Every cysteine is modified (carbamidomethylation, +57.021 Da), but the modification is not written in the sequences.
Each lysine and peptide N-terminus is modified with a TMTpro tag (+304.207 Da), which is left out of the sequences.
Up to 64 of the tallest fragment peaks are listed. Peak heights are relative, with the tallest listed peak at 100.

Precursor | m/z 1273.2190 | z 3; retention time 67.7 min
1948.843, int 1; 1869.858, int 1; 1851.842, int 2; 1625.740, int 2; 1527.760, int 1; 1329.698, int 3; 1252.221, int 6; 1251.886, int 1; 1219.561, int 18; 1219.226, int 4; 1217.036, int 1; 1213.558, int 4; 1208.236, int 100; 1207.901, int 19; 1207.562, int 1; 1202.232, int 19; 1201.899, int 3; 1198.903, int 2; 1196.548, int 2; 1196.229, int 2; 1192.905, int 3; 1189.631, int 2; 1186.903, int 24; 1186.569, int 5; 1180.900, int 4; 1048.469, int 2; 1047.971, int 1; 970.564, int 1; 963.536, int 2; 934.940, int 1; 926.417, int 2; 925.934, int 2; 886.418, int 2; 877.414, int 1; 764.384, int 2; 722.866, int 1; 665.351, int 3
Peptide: GLM[+15.9949]AGGRPEGQYS[+79.9663]EDEDT[+79.9663]DTEEYREAK (0.90)
Modified residues: oxidation on M3, phosphorylation on S13 and phosphorylation on T18; Theoretical neutral mass: 3816.6360 Da; Precursor error: -0.2 ppm; Intensity explained: 11%; Bond coverage: 7 of 26; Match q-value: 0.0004; Protein: Chaperone Ric-8A (Ric8a, Q3TIR3); Position in protein: 423-449; Taxon: Mus musculus; Measured neutral mass: 3816.635 Da
Marked peaks:
1329.698,y8
665.351,y8^2
764.384,y10-H3PO4^2
1048.469,b17-H3PO4^2 iso1
1189.631,b9
886.418,y12-H3PO4^2
963.536,b7
1625.740,y10
925.934,b15-H3PO4^2
970.564,y5
1527.760,y10-H3PO4
1251.886,p-CH4SO^3
1948.843,b15
1047.971,b17-H3PO4^2
722.866,y9^2

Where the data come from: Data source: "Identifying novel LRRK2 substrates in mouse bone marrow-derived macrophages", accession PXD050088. The analysed material came from Mus musculus. Experimental condition: material: bone marrow-derived macrophages. Digestion: trypsin. Run on Orbitrap Eclipse, fragmented with CID.